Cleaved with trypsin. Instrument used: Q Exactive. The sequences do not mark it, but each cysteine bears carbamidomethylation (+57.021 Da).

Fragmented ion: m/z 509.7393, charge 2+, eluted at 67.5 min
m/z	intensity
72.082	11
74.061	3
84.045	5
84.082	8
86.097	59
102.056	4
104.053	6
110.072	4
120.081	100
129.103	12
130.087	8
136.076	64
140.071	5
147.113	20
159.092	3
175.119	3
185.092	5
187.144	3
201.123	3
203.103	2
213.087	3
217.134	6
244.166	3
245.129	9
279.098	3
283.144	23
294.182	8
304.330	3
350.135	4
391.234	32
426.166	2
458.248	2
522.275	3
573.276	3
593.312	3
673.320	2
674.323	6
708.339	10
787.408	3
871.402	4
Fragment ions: 147.113 y1 +K, 294.182 y2 +F, 391.234 y3 +P, 522.275 y4 +M, 593.312 y5 +A, 708.339 y6 +D, 871.402 y7 +Y, 426.166 b3 +FYD, 129.103 y1-H2O, 130.087 y1-NH3, 283.144 a2, 217.134 internal PF-CO, 245.129 internal PF, 279.098 internal YD, 350.135 internal YDA, 84.082 imm K-NH3, 104.053 imm M, 120.081 imm F, 136.076 imm Y
Ranked matches: {"FYDAMPFK": 0.99}
Modifications: none
Monoisotopic mass: 1017.4630 Da
Explained intensity: 71%
Backbone bonds with an ion: 7 of 7
Observed mass: 1017.464 Da